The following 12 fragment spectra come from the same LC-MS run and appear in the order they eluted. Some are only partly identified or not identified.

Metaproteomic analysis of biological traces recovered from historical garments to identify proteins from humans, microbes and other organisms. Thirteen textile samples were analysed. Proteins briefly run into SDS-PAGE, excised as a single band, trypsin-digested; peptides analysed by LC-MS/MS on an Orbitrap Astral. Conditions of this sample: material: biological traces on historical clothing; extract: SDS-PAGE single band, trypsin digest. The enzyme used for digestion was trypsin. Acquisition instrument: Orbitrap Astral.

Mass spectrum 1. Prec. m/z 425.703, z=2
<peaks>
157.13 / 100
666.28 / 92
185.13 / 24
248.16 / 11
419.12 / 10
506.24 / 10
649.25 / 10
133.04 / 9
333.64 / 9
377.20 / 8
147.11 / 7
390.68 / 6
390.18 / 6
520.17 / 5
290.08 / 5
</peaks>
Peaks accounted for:
147.11  y1
248.16  y2
377.20  y3
506.24  y4
666.28  y5
333.64  y5^2+
390.18  y6^2+
185.13  b2
649.25  y5-NH3
157.13  a2
290.08  int. C(cam)E
419.12  int. C(cam)EE
520.17  int. C(cam)EET
133.04  Imm-C(cam)
First choice: AIC(cam)EETK
Est. probability: 99%
Elemental formula: C34H59N9O14S
Cleavages seen: 6 of 6
Residues whose order the peaks leave open: none

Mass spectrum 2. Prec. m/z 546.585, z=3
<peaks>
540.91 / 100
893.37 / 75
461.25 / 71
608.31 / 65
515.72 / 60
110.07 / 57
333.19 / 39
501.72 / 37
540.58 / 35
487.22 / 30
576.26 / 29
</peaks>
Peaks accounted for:
461.25  y4
608.31  y5
576.26  y10^2+
487.22  b4
893.37  b8
515.72  b9^2+
540.58  precursor-H2O^3+
540.91  precursor-NH3^3+
110.07  Imm-H
First choice: QRSDSFGDHFSQAR
Est. probability: 90%
Elemental formula: C68H100N24O24
Cleavages seen: 4 of 13
Residues whose order the peaks leave open: Q1-D4, S5-D8, S11-R14

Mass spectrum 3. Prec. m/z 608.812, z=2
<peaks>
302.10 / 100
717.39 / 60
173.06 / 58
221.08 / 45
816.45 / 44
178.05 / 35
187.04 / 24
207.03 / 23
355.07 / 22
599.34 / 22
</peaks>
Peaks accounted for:
717.39  y8
816.45  y9
173.06  b2
302.10  b3
First choice: GDEVVTNGGIAGK
Est. probability: 90%
Elemental formula: C50H85N15O20
Cleavages seen: 4 of 12
Residues whose order the peaks leave open: G1-D2, T6-K13

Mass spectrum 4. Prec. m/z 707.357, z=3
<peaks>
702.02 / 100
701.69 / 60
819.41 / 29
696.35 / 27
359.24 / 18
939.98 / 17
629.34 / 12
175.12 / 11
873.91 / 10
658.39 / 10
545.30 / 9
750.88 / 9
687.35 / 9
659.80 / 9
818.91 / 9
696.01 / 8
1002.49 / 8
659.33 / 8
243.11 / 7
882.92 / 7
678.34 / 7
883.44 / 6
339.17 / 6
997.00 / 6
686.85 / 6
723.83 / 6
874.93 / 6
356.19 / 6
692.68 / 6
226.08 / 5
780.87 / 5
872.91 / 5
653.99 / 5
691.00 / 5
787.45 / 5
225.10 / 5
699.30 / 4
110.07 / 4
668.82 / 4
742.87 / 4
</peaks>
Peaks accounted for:
175.12  y1
359.24  y3
545.30  y5
658.39  y6
818.91  y14^2+
243.11  b2
356.19  b3
225.10  b2-H2O
226.08  b2-NH3
339.17  b3-NH3
1002.49  b8-H2O
872.91  b15-NH3^2+
701.69  precursor-NH3^3+
110.07  Imm-H
702.02  precursor-NH3^3+ isotope
First choice: QNLQHQDRDAQQIADIAR
Est. probability: 90%
Elemental formula: C86H142N32O31
Cleavages seen: 7 of 17
Residues whose order the peaks leave open: Q1-N2, H5-Q12, A14-D15, I16-A17

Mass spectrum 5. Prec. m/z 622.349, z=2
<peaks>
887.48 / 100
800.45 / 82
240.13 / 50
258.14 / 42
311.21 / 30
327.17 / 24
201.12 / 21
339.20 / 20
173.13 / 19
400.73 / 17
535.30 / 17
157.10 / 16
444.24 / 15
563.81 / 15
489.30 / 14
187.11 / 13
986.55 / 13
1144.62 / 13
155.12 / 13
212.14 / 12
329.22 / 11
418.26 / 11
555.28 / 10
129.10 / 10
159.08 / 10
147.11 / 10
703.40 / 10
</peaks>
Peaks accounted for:
147.11  y1
418.26  y4
489.30  y5
703.40  y7
800.45  y8
400.73  y8^2+
887.48  y9
986.55  y10
1144.62  y12
157.10  b2
258.14  b3
444.24  b5
535.30  y11-H2O^2+
563.81  y12-H2O^2+
240.13  b3-H2O
339.20  b4-H2O
129.10  a2
159.08  int. GT
173.13  int. TV-CO
187.11  int. VS
201.12  int. TV
555.28  int. PDVATA
First choice: VGTVSPDVATAVK
Est. probability: 99%
Elemental formula: C54H94N14O19
Cleavages seen: 9 of 12
Residues whose order the peaks leave open: D7-V8, T10-V12

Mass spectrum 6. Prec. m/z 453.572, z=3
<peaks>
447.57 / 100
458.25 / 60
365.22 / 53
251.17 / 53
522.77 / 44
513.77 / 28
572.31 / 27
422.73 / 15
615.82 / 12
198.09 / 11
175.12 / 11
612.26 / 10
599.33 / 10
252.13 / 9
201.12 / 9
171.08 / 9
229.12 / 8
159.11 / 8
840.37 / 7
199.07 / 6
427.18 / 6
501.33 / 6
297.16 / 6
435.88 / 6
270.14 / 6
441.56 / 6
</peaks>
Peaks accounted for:
175.12  y1
458.25  y8^2+
522.77  y9^2+
615.82  y11^2+
572.31  b5
513.77  y9-H2O^2+
198.09  b2-H2O
199.07  b2-NH3
297.16  b3-H2O
427.18  b4-NH3
447.57  precursor-H2O^3+
201.12  int. VE-CO
229.12  int. VE
First choice: QSVEKDLAANQR
Est. probability: 80%
Next best: anything else 20%

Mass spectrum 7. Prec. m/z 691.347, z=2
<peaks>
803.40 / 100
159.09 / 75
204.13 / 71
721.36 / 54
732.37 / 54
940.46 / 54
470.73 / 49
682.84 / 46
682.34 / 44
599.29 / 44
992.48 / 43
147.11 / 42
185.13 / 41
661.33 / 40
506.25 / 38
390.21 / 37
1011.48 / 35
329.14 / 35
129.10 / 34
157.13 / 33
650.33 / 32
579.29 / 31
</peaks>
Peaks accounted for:
147.11  y1
204.13  y2
390.21  y3
661.33  y6
732.37  y7
803.40  y8
940.46  y9
470.73  y9^2+
506.25  y10^2+
599.29  y12^2+
185.13  b2
579.29  b6
721.36  b8
992.48  b11
129.10  y1-H2O
157.13  a2
682.34  precursor-H2O^2+
159.09  Imm-W
682.84  precursor-H2O^2+ isotope
First choice: ALDAAHAAAEAWGK
Est. probability: 99%
Elemental formula: C61H92N18O19
Cleavages seen: 9 of 13
Residues whose order the peaks leave open: A1-L2, D3-A4, A9-A11

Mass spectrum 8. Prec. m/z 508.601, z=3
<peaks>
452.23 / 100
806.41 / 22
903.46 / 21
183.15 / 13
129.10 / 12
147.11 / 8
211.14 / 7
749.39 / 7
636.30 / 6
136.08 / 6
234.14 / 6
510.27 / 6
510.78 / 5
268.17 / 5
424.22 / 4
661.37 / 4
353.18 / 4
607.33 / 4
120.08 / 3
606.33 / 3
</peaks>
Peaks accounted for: none
First choice: unidentified

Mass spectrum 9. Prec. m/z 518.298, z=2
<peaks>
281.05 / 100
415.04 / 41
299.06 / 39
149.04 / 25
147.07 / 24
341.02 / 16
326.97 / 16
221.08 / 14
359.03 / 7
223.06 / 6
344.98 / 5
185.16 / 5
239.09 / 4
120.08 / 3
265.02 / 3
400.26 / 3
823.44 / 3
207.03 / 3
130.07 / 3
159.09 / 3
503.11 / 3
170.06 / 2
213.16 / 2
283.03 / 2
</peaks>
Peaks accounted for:
400.26  y4
823.44  y7
213.16  b2
185.16  a2
120.08  Imm-F
First choice: VIFFEPGVK
Est. probability: 90%
Elemental formula: C52H78N10O12
Cleavages seen: 2 of 8
Residues whose order the peaks leave open: V1-I2, F3-E5, P6-K9

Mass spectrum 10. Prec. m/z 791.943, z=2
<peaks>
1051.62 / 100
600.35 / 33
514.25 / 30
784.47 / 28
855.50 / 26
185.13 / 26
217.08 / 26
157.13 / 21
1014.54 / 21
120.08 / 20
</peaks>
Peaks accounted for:
600.35  y5
784.47  y7
855.50  y8
1051.62  y10
217.08  b2
514.25  b5-H2O
157.13  int. AL-CO
185.13  int. AL
First choice: TDLTTPVAALPSLQR
Est. probability: 90%
Elemental formula: C69H119N19O23
Cleavages seen: 5 of 14
Residues whose order the peaks leave open: T1-D2, L3-T5, P6-V7, A9-L10, P11-R15

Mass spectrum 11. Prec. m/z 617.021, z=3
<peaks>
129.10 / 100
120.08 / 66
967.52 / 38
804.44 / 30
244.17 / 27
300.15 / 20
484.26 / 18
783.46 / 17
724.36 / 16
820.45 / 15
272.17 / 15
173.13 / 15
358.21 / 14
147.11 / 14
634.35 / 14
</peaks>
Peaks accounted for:
147.11  y1
244.17  y2
634.35  y5
820.45  y7
967.52  y8
484.26  y8^2+
804.44  y14^2+
783.46  b7
129.10  y1-H2O
300.15  int. GEL
120.08  Imm-F
First choice: LKGELLEVFSVDKFPK
Est. probability: 90%
Elemental formula: C88H141N19O24
Cleavages seen: 7 of 15
Residues whose order the peaks leave open: L1-K2, G3-E7, S10-V11, D12-F14

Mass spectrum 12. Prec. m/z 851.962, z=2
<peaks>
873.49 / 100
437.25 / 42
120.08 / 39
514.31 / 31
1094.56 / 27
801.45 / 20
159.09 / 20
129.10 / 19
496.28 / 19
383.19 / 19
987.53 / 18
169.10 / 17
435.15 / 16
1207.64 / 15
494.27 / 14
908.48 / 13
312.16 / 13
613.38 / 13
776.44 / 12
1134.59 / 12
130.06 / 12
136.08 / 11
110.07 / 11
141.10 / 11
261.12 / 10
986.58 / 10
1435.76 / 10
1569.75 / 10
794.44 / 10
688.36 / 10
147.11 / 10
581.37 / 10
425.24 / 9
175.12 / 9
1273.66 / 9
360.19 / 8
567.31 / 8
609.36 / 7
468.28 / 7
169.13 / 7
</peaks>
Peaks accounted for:
147.11  y1
567.31  y5
794.44  y8
908.48  y9
1094.56  y10
1207.64  y11
1435.76  y13
169.10  b2
383.19  b4
496.28  b5
609.36  b6
129.10  y1-H2O
141.10  a2
468.28  a5
581.37  a6
312.16  int. PVD
425.24  int. PVDL
136.08  Imm-Y
159.09  Imm-W
First choice: APVDLLWNGGIGTYVK
Est. probability: 99%
Elemental formula: C80H123N19O22
Cleavages seen: 9 of 15
Residues whose order the peaks leave open: A1-P2, G9-I11, G12-V15